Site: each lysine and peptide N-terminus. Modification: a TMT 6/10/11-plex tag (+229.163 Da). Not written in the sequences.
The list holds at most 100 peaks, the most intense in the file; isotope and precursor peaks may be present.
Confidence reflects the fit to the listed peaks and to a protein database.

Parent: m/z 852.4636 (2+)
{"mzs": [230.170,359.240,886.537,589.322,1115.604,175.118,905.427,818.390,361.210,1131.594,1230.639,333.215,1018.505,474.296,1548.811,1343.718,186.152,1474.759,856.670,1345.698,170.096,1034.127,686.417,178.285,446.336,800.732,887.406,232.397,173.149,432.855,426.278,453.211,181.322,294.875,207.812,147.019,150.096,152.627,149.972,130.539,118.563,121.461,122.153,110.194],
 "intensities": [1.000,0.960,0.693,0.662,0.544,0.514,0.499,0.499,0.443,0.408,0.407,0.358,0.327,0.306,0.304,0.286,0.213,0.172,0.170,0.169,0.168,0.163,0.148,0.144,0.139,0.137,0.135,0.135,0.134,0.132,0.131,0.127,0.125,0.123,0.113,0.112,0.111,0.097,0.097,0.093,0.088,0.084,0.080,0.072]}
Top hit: MLDNDSILVDAIR
Match probability: 0.99
Other candidates: none
Modified residues: only the fixed ones | Calculated mass: 1702.9127 Da | Share of listed intensity explained: 67% | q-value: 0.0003 | Protein match: CCR4-NOT transcription complex subunit 3 (CNOT3, A0A8C0M1P4) | Taxon: Canis lupus
Ion assignments:
230.170 intact tag
359.240 y3
886.537 y8
589.322 b3
1115.604 y10
175.118 y1
905.427 b6
818.390 b5
361.210 b1
1131.594 b8
333.215 a1
1018.505 b7
474.296 b2
1343.718 y12
1345.698 b10
686.417 y6
887.406 b6-18

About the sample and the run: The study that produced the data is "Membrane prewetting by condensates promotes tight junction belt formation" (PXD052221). Sample source (organism): Canis lupus familiaris. The digesting enzyme was trypsin. Spectra from Orbitrap Fusion Lumos.